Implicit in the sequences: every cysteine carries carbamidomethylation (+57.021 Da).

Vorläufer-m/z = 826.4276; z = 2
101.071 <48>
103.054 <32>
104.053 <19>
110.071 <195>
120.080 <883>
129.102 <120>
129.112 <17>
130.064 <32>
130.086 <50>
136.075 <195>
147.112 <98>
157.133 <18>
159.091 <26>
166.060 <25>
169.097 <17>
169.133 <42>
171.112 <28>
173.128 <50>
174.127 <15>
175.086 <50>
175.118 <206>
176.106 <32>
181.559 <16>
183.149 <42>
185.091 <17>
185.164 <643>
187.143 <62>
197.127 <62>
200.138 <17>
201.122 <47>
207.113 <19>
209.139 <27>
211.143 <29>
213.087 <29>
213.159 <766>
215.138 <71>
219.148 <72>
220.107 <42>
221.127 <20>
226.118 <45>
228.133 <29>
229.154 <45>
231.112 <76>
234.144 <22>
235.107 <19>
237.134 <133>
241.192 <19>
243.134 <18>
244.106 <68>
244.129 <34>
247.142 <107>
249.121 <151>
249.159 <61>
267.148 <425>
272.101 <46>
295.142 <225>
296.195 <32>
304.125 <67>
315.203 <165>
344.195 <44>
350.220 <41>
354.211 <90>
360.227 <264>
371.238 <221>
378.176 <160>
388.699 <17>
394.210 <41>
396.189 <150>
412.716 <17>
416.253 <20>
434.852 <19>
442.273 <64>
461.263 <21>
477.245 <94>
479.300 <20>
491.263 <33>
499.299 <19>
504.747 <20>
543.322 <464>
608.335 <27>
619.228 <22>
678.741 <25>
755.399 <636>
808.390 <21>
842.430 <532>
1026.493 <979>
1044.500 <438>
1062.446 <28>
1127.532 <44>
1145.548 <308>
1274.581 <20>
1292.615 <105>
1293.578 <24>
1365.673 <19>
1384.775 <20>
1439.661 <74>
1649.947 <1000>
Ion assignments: 175.118: y1, 371.238: y3, 442.273: y4, 543.322: y5, 755.399: y7, 842.430: y8, 1292.615: y11, 213.159: b2, 360.227: b3, 354.211: y3-NH3, 412.716: y8-H2O²⁺, 185.164: a2, 169.097: AP internal, 169.133: PV-CO internal, 185.091: SP internal, 197.127: PV internal, 213.087: PD internal, 219.148: VF-CO internal, 247.142: VF internal, 120.080: immonium F, 129.112: immonium R, 136.075: immonium Y, 159.091: immonium W
Candidates, best first: {"IVFYTWSPDTAPVR": "99%"}
Molecular formula: C79H114N18O21; Share of listed intensity explained: 45%; Bond coverage: 8 of 13; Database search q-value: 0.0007; Protein match: Cofilin (DASC09_048600, A0AAV5QTG9); Residues: 83-96; Observed mass: 1650.841 Da

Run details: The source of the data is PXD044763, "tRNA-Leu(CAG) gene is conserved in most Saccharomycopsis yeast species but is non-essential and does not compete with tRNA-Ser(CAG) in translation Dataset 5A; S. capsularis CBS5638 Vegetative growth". Sample source (organism): Saccharomycopsis capsularis. The study asks whether the tRNA-Leu(CAG) gene retained in Saccharomycopsis yeasts takes part in translation of CUG codons, which are normally read as serine. This dataset holds proteomics of S. capsularis strain CBS5638 grown vegetatively, with peptide fractions and a whole cell lysate analysed to check whether CUG sites are translated as Ser or Leu. Sample conditions: strain: CBS5638; material: cells; time: 3 days (vegetative growth); medium: YPD agar. Protease used: trypsin. Acquisition was done on Q Exactive. Note that fragments of known charge are reported as if singly charged.